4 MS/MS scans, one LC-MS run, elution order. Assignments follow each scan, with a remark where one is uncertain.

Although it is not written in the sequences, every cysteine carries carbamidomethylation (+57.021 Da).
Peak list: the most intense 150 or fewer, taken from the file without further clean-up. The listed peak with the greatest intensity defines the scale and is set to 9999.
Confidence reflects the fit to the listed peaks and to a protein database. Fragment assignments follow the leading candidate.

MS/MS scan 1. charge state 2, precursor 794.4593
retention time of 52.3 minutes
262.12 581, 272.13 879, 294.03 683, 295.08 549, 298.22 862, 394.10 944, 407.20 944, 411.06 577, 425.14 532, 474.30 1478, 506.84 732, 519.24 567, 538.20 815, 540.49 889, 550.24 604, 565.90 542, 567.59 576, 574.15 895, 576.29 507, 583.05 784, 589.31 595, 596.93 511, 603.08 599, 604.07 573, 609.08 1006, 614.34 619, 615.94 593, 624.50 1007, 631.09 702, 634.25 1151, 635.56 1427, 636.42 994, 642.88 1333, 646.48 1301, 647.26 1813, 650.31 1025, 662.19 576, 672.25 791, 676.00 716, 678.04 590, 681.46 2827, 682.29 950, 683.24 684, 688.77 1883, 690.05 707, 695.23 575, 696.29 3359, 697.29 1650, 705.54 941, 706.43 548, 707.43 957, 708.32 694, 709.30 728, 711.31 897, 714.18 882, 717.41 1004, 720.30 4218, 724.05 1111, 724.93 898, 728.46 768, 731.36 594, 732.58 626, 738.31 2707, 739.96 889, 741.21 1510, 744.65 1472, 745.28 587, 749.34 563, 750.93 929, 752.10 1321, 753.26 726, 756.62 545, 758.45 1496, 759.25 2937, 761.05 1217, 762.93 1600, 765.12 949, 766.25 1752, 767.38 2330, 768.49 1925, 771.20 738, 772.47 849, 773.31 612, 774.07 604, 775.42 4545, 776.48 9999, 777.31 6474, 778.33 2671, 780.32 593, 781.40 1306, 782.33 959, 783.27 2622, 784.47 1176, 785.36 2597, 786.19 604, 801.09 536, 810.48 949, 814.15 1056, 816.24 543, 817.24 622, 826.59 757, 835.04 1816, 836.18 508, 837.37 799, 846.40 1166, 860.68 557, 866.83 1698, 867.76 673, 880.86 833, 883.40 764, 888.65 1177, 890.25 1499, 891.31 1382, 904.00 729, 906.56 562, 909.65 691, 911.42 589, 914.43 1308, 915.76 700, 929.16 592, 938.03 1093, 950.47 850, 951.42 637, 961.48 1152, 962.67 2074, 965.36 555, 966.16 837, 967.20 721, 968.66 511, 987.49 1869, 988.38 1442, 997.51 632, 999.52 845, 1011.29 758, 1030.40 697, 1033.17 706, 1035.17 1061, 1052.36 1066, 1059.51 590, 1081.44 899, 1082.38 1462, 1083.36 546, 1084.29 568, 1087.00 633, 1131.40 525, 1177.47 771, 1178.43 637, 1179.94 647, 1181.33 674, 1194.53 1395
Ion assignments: no ion series assigned
Potential peptides: unidentified

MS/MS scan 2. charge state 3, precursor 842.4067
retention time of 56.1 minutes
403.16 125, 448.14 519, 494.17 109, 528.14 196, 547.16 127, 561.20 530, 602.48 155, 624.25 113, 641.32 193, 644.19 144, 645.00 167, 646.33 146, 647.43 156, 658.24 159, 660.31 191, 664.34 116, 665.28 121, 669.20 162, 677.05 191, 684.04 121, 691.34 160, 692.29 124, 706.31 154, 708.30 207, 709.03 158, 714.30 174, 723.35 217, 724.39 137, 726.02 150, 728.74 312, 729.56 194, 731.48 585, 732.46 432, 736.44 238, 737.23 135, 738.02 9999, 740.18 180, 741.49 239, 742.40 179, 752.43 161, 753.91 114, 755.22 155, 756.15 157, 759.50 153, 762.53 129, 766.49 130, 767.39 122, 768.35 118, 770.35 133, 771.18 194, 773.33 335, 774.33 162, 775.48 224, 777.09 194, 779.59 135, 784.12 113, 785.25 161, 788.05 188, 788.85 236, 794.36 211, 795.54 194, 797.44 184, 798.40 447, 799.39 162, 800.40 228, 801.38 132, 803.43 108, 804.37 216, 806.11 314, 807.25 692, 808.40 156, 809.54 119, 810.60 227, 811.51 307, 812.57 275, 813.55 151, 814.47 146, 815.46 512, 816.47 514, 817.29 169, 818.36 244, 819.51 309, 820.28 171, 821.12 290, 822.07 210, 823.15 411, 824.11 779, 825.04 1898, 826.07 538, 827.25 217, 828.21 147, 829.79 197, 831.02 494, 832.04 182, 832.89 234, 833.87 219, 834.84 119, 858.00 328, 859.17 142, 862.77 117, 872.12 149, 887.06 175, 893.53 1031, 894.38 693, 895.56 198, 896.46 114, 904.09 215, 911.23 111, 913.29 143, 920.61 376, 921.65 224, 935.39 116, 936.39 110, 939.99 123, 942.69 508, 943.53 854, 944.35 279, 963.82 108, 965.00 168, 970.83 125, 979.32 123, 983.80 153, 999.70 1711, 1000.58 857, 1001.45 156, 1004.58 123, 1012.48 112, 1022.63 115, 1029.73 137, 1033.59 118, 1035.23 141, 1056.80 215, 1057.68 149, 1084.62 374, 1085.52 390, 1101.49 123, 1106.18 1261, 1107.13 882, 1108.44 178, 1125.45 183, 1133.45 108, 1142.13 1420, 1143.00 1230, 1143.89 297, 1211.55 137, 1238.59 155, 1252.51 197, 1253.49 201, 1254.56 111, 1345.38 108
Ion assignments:
561.20  y5
800.40  y14^2+
858.00  y15^2+ +D
893.53  y16^2+ +A
999.70  y18^2+ +LV
1084.62  y20^2+ +GI
1142.13  y21^2+ +D
811.51  b8
794.36  b8-17
738.02  b14-18^2+
Potential peptides:
#1 NQDGILVADMSSNFCSKPVEVSK (confidence 0.90)
Matched intensity: 32%

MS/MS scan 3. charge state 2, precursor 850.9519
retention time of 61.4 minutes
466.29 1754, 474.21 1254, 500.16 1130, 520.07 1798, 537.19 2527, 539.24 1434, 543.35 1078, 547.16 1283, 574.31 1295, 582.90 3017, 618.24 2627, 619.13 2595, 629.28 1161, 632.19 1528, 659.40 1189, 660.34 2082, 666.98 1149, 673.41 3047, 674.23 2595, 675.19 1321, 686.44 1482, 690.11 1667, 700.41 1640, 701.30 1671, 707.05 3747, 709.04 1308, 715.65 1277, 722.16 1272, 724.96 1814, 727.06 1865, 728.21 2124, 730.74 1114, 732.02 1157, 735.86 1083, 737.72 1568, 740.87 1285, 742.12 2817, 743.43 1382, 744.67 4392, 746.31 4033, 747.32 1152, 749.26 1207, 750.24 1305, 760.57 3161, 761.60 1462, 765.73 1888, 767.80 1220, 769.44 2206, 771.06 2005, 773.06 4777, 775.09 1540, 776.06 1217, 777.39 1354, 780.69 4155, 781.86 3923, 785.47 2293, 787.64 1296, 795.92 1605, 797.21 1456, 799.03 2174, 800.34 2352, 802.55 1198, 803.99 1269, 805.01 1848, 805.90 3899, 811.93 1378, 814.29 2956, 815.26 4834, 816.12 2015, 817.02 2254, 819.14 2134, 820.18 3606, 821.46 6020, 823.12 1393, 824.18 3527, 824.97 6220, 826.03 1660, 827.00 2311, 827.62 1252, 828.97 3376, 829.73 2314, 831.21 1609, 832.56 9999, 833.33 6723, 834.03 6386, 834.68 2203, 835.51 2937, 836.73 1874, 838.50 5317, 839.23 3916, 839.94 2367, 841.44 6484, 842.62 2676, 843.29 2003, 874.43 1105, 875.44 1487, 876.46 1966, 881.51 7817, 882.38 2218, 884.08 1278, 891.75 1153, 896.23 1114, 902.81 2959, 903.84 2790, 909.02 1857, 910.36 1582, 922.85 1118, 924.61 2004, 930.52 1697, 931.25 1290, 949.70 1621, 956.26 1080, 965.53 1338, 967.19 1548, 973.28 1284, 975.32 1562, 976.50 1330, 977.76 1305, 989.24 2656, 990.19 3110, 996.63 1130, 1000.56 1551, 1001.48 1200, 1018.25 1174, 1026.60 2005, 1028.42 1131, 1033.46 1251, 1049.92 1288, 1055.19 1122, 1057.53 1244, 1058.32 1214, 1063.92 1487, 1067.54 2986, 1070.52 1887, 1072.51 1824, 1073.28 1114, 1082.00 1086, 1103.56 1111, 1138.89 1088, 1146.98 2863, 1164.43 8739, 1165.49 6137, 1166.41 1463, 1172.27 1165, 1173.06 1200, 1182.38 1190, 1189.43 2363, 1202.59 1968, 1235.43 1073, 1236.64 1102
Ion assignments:
629.28  y5
700.41  y6 +A
815.26  y7 +D
930.52  y8 +D
1067.54  y9 +H
1164.43  y10 +P
582.90  y10^2+
466.29  b4
537.19  b5 +A
1072.51  b10
816.12  y7 iso1
1165.49  y10 iso1
Potential peptides:
#1 (-17.03)-QLLQAPHDDAEVIIR (confidence 0.50)

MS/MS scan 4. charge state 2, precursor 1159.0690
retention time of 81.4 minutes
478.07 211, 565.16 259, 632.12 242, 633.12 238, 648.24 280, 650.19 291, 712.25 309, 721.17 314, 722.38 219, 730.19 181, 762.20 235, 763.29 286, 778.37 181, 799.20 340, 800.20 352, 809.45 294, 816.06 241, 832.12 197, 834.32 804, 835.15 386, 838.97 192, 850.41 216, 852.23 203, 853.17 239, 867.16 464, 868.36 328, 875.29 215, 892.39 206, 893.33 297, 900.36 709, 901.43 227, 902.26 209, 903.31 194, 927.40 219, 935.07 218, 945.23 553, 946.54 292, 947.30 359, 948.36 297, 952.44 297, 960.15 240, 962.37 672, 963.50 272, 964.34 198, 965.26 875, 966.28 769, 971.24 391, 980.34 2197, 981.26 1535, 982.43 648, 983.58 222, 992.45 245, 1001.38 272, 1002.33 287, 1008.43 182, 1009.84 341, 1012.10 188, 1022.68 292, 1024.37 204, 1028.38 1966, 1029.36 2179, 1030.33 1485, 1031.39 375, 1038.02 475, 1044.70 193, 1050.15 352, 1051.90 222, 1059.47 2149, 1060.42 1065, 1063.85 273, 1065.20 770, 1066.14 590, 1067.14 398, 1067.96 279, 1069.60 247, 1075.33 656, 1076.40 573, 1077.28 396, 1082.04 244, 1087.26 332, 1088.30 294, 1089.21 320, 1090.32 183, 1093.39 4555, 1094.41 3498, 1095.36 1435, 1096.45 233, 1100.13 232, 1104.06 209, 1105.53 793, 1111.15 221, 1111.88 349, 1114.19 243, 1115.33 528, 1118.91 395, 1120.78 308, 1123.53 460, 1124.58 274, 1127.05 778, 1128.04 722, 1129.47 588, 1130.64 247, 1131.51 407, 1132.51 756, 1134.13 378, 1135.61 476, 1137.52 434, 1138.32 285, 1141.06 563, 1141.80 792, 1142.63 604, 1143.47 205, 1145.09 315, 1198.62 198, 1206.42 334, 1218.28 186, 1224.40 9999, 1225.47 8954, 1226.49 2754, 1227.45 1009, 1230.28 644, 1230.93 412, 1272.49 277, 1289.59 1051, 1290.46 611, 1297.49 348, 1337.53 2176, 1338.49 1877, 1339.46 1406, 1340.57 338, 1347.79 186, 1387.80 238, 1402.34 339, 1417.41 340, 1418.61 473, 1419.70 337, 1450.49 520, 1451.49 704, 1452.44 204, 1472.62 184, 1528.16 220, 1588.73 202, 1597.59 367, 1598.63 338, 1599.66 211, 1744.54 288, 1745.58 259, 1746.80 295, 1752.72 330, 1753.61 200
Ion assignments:
478.07  y4
565.16  y5 +S
712.25  y6 +F
799.20  y7 +S
900.36  y8 +T
971.24  y9 +A
1028.38  y10 +G
1224.40  y12 +PV
1337.53  y13 +L
1597.59  y15 +M(+15.99)I
867.16  b7
980.34  b8 +I
1093.39  b9 +L
1289.59  b11 +PV
1752.72  b16
1206.42  y12-18
962.37  b8-18
1075.33  b9-18
1272.49  b11-17
1588.73  b15-17
952.44  a8
868.36  b7 iso1
901.43  y8 iso1
963.50  b8-18 iso1
981.26  b8 iso1
1094.41  b9 iso1
1225.47  y12 iso1
1290.46  b11 iso1
1338.49  y13 iso1
1598.63  y15 iso1
1753.61  b16 iso1
Potential peptides:
#1 LAMQEFM(+15.99)ILPVGATSFSEAMK (confidence 0.95)
#2 LAM(+15.99)QEFMILPVGATSFSEAMK (confidence 0.05)
Positional isomers that this scan does not fully resolve.
Matched intensity: 47%

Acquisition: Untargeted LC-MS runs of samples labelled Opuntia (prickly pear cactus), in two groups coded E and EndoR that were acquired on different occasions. The protease here was trypsin. The method of fragmentation was CID. Fragment m/z values are accurate only to about 0.5.